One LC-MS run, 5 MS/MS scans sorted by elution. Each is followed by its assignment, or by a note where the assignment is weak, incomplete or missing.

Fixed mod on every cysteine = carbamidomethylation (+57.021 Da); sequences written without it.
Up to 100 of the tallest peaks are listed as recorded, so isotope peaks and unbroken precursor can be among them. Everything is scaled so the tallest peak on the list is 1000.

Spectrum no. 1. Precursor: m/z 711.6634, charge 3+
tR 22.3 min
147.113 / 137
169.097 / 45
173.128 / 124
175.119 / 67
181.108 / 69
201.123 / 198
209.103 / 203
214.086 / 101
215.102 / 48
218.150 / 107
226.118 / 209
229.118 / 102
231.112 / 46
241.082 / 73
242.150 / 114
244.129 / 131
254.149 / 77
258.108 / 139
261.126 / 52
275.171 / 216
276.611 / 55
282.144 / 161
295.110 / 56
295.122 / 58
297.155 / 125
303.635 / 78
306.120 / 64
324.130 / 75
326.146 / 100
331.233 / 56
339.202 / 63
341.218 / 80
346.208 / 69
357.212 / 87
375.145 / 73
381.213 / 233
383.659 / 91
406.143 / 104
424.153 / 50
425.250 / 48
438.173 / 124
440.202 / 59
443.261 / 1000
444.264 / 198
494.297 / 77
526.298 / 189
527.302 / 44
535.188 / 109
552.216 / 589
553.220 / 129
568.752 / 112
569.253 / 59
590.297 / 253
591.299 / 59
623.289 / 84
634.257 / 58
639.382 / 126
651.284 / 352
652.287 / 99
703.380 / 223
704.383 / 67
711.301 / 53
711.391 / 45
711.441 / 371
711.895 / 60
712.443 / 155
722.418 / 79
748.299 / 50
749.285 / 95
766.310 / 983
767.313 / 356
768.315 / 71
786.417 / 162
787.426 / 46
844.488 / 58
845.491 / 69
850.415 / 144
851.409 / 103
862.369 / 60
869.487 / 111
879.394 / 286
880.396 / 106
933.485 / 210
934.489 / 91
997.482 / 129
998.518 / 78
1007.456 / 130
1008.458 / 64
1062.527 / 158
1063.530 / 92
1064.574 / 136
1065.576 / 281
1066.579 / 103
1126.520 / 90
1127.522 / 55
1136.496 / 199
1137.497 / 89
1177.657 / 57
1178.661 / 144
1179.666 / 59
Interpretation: not identified

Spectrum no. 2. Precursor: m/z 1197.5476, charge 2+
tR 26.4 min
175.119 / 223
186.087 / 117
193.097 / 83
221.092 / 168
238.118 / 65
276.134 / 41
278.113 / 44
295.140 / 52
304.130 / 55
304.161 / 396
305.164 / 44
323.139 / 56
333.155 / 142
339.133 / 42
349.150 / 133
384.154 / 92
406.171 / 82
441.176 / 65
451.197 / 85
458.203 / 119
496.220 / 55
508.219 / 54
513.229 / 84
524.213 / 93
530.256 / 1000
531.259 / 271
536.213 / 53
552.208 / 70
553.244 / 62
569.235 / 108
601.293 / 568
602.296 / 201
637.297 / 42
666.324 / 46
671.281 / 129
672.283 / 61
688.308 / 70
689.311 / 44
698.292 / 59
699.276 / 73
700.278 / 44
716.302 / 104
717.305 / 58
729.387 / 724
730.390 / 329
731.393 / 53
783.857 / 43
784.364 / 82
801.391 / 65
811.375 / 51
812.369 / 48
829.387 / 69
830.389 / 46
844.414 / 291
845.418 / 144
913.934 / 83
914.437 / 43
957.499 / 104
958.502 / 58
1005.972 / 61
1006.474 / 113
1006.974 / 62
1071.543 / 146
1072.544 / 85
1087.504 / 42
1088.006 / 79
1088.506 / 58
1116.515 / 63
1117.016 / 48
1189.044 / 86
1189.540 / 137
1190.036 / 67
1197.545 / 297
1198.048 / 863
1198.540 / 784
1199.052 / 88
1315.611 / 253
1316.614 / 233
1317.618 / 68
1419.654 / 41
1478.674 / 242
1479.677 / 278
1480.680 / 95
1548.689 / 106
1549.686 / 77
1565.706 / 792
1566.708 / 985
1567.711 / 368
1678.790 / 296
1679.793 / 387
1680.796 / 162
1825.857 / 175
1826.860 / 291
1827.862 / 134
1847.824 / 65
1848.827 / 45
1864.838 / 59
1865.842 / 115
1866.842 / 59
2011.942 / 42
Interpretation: not identified

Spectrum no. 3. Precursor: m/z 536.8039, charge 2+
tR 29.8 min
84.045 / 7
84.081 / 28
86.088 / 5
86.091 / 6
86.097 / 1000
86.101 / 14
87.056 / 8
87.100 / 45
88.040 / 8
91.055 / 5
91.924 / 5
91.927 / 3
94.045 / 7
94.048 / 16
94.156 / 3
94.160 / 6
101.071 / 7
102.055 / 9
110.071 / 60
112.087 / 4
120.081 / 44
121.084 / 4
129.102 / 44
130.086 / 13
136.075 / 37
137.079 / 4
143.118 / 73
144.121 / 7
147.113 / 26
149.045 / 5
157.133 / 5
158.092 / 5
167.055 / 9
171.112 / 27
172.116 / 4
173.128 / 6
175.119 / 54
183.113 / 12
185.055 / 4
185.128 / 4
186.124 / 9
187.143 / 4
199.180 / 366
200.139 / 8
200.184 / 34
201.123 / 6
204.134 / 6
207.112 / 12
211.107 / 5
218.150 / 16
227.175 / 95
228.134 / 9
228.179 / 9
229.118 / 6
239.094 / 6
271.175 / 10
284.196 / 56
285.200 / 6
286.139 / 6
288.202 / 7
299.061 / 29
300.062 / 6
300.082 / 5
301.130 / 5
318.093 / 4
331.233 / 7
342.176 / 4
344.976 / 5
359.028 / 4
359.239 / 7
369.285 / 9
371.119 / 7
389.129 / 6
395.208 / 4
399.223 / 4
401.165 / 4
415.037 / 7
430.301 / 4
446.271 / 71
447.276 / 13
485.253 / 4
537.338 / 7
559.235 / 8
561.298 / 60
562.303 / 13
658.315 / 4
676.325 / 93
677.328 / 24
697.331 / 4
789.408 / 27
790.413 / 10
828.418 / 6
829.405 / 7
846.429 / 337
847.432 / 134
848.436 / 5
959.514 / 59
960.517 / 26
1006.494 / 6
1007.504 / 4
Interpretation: IIGVEEEKR
Certainty: 0.85
Close rivals: other - 0.15
Elemental formula: C46H81N13O16
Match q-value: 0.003
Species: Tepidimicrobium xylanilyticum
Residues whose order the peaks leave open: V4-E5, E6-K8
Assigned peaks:
| m/z | ion |
|---|---|
| 84.045 | Imm-E-18 |
| 84.081 | Imm-K-17 |
| 86.097 | Imm-L/I |
| 87.100 | Imm-L/I+i |
| 102.055 | Imm-E |
| 112.087 | Imm-R-17 |
| 143.118 | int IG-28 |
| 144.121 | int IG-28+i |
| 158.092 | y1-17 |
| 171.112 | int IG |
| 172.116 | int IG+i |
| 175.119 | y1 |
| 199.180 | a2 |
| 200.184 | a2+i |
| 201.123 | int VE-28 |
| 211.107 | int VE-18 |
| 227.175 | b2 |
| 228.179 | b2+i |
| 229.118 | int VE |
| 284.196 | b3 |
| 285.200 | b3+i |
| 286.139 | int GVE |
| 395.208 | y6^2 |
| 399.223 | int IGVE |
| 561.298 | y4 |
| 562.303 | y4+i |
| 789.408 | y6 |
| 790.413 | y6+i |
| 828.418 | y7-18 |
| 829.405 | y7-17 |
| 846.429 | y7 |
| 847.432 | y7+i |
| 848.436 | y7+2i |
| 959.514 | y8 |
| 960.517 | y8+i |

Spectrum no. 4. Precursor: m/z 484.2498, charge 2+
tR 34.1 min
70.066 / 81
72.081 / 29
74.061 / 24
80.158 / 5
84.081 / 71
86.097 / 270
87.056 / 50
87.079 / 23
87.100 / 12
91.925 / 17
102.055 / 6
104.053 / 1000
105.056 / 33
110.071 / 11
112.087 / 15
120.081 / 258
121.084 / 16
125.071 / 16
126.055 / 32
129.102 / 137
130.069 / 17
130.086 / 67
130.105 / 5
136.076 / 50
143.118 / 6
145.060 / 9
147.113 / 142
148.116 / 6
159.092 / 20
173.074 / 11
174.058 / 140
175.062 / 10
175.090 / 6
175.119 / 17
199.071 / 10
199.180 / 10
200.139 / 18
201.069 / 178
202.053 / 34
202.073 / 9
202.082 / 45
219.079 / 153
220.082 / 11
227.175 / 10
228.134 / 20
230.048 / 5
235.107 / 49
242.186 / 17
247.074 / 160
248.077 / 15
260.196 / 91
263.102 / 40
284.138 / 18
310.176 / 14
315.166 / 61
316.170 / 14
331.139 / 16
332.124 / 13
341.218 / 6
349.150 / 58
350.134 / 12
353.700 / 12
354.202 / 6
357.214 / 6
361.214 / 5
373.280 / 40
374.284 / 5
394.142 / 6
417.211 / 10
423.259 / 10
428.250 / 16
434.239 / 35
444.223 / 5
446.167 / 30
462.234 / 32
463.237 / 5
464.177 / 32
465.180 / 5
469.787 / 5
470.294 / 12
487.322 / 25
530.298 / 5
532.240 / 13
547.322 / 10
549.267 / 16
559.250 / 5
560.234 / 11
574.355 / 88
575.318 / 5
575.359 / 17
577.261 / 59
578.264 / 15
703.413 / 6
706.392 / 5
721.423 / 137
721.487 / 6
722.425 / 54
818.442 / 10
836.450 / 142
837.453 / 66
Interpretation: unidentified

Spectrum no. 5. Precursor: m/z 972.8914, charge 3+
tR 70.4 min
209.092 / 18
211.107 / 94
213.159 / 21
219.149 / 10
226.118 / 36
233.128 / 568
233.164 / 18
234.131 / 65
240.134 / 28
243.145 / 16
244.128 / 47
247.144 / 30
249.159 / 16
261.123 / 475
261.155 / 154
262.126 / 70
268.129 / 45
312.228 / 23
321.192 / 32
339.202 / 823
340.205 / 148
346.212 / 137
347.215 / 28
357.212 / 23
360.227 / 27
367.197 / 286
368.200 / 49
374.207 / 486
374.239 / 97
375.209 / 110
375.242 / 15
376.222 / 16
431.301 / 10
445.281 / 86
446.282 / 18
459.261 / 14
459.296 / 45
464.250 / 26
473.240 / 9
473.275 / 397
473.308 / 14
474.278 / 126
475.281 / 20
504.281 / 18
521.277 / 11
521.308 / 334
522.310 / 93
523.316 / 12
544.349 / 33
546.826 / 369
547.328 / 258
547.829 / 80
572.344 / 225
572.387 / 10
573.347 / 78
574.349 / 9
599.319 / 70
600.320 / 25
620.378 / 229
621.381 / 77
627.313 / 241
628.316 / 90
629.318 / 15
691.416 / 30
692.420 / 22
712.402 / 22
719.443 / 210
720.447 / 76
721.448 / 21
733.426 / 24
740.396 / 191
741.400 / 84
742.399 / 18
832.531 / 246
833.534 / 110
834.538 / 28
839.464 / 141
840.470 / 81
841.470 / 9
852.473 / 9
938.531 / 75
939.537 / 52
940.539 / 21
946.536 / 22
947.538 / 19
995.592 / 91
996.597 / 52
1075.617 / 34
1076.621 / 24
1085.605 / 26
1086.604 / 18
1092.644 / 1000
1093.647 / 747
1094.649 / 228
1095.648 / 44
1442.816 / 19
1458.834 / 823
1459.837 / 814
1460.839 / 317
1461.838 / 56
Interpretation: unidentified

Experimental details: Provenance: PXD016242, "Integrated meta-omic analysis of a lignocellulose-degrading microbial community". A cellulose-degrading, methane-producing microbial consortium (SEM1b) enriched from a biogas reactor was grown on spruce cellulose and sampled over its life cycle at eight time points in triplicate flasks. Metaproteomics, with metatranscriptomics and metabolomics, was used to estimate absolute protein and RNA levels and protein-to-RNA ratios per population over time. The sample: organism: SEM1b microbial consortium (Ruminiclostridium thermocellum, Coprothermobacter proteolyticus, Methanothermobacter thermautotrophicus and others); material: cells from culture; medium: spruce cellulose medium; time: 13 h. Digestion of the proteins employed trypsin. Measured on Q Exactive (HCD).